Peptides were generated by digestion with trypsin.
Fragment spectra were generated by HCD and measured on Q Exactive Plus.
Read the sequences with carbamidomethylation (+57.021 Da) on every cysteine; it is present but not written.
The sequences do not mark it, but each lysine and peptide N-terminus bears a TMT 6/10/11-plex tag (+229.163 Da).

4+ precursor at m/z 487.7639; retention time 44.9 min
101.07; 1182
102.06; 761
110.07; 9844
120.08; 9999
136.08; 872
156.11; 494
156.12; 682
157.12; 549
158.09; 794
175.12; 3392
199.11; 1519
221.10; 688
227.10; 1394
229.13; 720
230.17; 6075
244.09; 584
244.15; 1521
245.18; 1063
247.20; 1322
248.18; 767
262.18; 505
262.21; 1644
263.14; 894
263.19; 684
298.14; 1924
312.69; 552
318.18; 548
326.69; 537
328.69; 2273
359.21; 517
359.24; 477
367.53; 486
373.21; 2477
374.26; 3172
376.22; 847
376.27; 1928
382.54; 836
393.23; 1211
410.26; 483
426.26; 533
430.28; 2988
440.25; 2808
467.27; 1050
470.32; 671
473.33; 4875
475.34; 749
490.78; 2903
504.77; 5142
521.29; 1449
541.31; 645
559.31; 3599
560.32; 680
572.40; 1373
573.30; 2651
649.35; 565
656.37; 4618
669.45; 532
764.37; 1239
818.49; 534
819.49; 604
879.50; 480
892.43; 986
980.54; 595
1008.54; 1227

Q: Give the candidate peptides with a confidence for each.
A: RHEVQEHFPEALAR 0.99

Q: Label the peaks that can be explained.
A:
- y1, 175.12
- y3, 359.24
- y4, 430.28
- y6, 656.37
- y6²⁺, 328.69
- b3²⁺, 326.69
- b4²⁺, 376.22
- b5, 879.50
- b5²⁺, 440.25
- b6, 1008.54
- b6²⁺, 504.77
- b7²⁺, 573.30
- b7³⁺, 382.54
- y1-NH3, 158.09
- y2-NH3, 229.13
- y5-H2O, 541.31
- b3-NH3²⁺, 318.18
- a6, 980.54
- internal-PE-CO, 199.11
- internal-PE, 227.10
- internal-PEA, 298.14
- imm(Q), 101.07
- imm(E), 102.06
- imm(H), 110.07
- imm(F), 120.08
- tag ion, 230.17

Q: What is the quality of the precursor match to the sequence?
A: Referenced to the computed m/z of 487.7642, the error is -0.7 ppm.

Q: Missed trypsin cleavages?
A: 1, C-terminal to R1.

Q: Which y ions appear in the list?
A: y1, y3, y4 and y6.

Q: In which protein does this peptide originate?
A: Phosphatidylinositol 4,5-bisphosphate 3-kinase catalytic subunit delta isoform (Pik3cd, O35904), residues 534 to 547 (other genes whose proteins hold it: 1).